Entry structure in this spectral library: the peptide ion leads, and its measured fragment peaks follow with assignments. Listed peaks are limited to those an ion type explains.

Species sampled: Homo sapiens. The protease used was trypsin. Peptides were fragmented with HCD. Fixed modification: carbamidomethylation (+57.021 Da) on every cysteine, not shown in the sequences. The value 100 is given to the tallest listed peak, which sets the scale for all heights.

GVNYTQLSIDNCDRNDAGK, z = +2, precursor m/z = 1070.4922
1706.7753|11 "y15+"
1605.7246|9 "y14+"
1588.7078|9 "y14-NH3+"
1477.6698|32 "y13+"
1460.6464|6 "y13-NH3+"
1364.5863|82 "y12+"
1347.5653|13 "y12-NH3+"
1346.5741|8 "y12-H2O+"
1277.5532|27 "y11+"
1164.4703|46 "y10+"
1147.4453|11 "y10-NH3+"
1146.4572|6 "y10-H2O+"
1061.9805|7 "prec-NH3++"
1049.4431|62 "y9+"
1032.4192|10 "y9-NH3+"
992.4462|7 "y17++"
935.4065|12 "y8+"
853.8931|8 "y15++"
803.3681|6 "y14++"
794.8561|7 "y14-NH3++"
776.3964|8 "b7+"
775.3697|8 "y7+"
759.3674|6 "b7-NH3+"
739.3385|7 "y13++"
663.3099|9 "b6+"
660.3426|45 "y6+"
645.2987|14 "b6-H2O+"
535.2509|20 "b5+"
518.2223|9 "b5-NH3+"
517.2405|12 "b5-H2O+"
507.2556|6 "a5+"
507.2216|6 "internal NYTQ"
434.2034|16 "b4+"
406.2084|21 "a4+"
393.1768|8 "internal YTQ"
379.1613|13 "internal NYT"
375.1666|6 "internal YTQ-H2O"
361.1505|19 "internal NYT-H2O"
343.1976|6 "internal TQL"
278.1136|31 "internal NY"
275.1716|33 "y3+"
271.1401|100 "b3+"
265.1185|7 "internal YT"
250.1187|40 "internal NY-CO"
242.1498|6 "internal QL"
230.1135|20 "internal TQ"
204.1343|19 "y2+"
157.0972|31 "b2+"
147.1128|7 "y1+"
136.0757|13 "immonium Y"
129.1022|43 "a2+"
Est. probability: 99%